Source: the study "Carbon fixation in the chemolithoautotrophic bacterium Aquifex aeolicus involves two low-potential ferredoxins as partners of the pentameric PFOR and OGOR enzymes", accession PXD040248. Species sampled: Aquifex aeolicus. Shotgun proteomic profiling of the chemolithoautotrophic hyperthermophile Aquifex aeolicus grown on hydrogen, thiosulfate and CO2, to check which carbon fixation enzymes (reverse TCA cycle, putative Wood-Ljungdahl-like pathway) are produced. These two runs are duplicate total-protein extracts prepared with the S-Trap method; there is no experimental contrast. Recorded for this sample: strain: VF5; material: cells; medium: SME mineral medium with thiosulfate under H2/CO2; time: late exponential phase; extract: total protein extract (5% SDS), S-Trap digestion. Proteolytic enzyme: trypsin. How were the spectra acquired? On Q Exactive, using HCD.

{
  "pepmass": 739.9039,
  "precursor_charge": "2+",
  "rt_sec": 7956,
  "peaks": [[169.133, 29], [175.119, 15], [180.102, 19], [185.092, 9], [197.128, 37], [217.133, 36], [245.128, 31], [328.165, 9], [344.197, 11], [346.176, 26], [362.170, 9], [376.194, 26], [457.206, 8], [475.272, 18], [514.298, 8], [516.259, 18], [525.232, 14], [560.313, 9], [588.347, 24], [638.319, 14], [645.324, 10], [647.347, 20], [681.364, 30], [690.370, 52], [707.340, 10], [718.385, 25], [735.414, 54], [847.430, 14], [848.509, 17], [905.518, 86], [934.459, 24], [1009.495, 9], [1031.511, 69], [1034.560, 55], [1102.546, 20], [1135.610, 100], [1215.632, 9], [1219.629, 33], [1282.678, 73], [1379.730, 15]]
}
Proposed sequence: VPFTEGLFLVSNR - firm, 99%
Formula: C69H107N17O19; Precursor mass error: +0.2 ppm; Share of listed intensity explained: 68%; Protein match: Type 2 topoisomerase subunit A (gyrA, O67108); Location: 525-537; Measured neutral mass: 1477.793 Da; Stretches of unproven order: G6-L7, L9-V10, S11-N12
Annotated peaks:
| m/z | ion |
|---|---|
| 169.133 | a2 |
| 175.119 | y1 |
| 197.128 | b2 |
| 217.133 | internal PF-28 |
| 245.128 | internal PF |
| 328.165 | internal PFT-18 |
| 344.197 | b3 |
| 346.176 | internal PFT |
| 376.194 | y3 |
| 588.347 | y5 |
| 645.324 | internal PFTEGL |
| 681.364 | y12-18^2+ |
| 690.370 | y12^2+ |
| 718.385 | y6-17 |
| 735.414 | y6 |
| 905.518 | y8 |
| 1034.560 | y9 |
| 1135.610 | y10 |
| 1282.678 | y11 |
| 1379.730 | y12 |